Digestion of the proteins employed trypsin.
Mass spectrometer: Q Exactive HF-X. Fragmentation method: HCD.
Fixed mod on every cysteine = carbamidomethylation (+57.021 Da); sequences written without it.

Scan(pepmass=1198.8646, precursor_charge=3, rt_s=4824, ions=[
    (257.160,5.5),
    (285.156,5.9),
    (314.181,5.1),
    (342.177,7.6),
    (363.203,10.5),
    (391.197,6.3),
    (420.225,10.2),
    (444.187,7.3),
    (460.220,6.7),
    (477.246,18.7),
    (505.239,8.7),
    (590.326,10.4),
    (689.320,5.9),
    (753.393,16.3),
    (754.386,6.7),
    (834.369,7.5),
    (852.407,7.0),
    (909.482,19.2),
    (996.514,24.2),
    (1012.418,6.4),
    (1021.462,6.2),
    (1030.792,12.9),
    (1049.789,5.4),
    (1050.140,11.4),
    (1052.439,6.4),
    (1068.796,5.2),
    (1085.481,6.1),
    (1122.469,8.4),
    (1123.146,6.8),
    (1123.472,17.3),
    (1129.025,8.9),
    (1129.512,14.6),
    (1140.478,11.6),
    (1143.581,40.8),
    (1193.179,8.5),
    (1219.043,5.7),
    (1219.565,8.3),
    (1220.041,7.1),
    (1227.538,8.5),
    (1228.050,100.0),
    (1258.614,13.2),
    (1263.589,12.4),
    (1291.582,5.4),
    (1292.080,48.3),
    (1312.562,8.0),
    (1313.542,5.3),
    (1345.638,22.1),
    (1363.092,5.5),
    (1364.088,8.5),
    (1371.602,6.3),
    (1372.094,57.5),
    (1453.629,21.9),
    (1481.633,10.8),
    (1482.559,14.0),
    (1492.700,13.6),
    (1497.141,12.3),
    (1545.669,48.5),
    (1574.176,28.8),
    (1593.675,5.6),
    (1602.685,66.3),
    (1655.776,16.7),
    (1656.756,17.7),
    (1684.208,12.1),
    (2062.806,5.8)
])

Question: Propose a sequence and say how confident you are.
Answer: GGLYGGPSYCGAPTSQRN[Deamidated]DYFSDFSGVYSQISR - strong or GGLYGGPSYCGAPTSQ[Deamidated]RNDYFSDFSGVYSQISR - very weak
Localization is not certain.

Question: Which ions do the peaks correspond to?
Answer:
a4: 363.203
b4: 391.197
a6: 477.246
b6: 505.239
y5: 590.326
b8: 689.320
y6: 753.393
b9-H2O: 834.369
y8: 909.482
y9: 996.514
b10: 1012.418
y17++: 1021.462
y18++: 1085.481
b12-H2O: 1122.469
y19++: 1129.025
b12: 1140.478
y10: 1143.581
prec-NH3+++: 1193.179
y21-H2O++: 1219.043
y21-NH3++: 1219.565
y21++: 1228.050
y11: 1258.614
y22++: 1263.589
y23++: 1292.080
y12: 1345.638
b26-H2O++: 1363.092
b26++: 1372.094
y25++: 1453.629
y13: 1492.700
y26++: 1497.141
y27++: 1545.669
y28++: 1574.176
y29-H2O++: 1593.675
y29++: 1602.685
y14: 1655.776
y30++: 1684.208

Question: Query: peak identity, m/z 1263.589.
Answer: The signal at m/z 1263.589 corresponds to y22++, namely the last 22 residues (APTSQRNDYFSDFSGVYSQISR), charge 2+.

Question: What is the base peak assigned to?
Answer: The ion y21++ gives the peak at m/z 1228.050; it corresponds to the last 21 residues (PTSQRNDYFSDFSGVYSQISR), charge 2+.